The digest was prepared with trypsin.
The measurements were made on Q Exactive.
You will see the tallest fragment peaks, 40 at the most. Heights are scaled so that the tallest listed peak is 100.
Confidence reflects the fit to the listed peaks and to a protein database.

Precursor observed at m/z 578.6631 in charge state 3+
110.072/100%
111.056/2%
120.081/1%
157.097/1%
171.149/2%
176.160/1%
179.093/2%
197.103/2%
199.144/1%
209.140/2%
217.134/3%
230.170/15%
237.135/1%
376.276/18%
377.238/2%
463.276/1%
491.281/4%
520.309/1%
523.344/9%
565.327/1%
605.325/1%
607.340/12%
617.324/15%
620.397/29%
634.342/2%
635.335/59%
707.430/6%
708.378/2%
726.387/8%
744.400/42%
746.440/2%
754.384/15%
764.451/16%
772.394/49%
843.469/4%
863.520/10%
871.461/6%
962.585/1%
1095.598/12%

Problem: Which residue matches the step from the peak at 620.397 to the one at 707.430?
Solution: Gap of 87.033 observed, consistent with residue mass 87.032 for serine (S).

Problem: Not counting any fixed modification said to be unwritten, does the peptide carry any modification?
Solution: Yes, it is modified: a TMT 6/10/11-plex tag on the N-terminus and a TMT 6/10/11-plex tag on K12.

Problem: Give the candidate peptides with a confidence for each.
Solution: [TMT6plex]-FNGSHVVGSPFK[TMT6plex] (prob. 99%)

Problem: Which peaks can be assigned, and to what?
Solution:
110.072: H immonium
120.081: F immonium
157.097: int VG
171.149: int VV-CO
199.144: int VV
209.140: int HV-CO
230.170: cleaved tag
237.135: int HV
376.276: y1
377.238: b1
491.281: b2
520.309: a3
523.344: y2
607.340: a4
617.324: b4-H2O
620.397: y3
635.335: b4
707.430: y4
744.400: a5
746.440: y5-H2O
754.384: b5-H2O
764.451: y5
772.394: b5
843.469: a6
863.520: y6
871.461: b6
962.585: y7